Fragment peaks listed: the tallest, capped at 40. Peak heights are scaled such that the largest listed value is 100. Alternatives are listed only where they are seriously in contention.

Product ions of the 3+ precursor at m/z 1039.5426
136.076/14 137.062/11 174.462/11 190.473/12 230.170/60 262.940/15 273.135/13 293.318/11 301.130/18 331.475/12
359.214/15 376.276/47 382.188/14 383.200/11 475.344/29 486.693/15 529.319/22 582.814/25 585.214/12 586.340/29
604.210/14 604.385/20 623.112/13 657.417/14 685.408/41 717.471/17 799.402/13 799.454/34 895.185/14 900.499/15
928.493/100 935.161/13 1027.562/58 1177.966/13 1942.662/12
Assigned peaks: 136.08: imm(Y), 230.17: intact tag, 273.14: internal HY-CO, 301.13: internal HY, 359.21: b1, 376.28: y1, 475.34: y2, 529.32: b3, 582.81: b9(2+), 586.34: b4, 604.39: y3, 657.42: a5, 685.41: b5, 717.47: y4, 799.45: b6, 900.50: a7, 928.49: b7, 1027.56: b8
Proposed peptides: {"(+229.16)-EGLGVNEVHYVDNQDC(+57.02)IDLIEVK(+229.16)": 0.99}
Mods: a TMT 6/10/11-plex tag on the N-terminus, carbamidomethylation on C16 and a TMT 6/10/11-plex tag on K23
Elemental formula: C130[13C]8H220N32[15N]2O45S
Calculated monoisotopic mass: 3115.5902 Da
Error: +5.1 ppm
Share of listed intensity explained: 73%
Cleavages seen: 12 of 22
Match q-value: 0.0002
From protein: Unconventional myosin-VI (Myo6, Q64331)
Precursor neutral mass: 3115.606 Da

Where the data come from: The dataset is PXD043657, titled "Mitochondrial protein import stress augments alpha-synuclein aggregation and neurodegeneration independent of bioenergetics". The material is from Mus musculus. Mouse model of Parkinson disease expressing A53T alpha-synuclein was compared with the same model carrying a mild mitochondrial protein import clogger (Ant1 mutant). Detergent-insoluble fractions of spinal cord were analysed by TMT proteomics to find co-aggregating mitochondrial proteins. Sample details: material: spinal cord, Triton X-100 insoluble fraction; extract: 0.5% Triton X-100 insoluble fraction. Proteolytic enzyme: trypsin. Mass spectrometer: Orbitrap Fusion Lumos.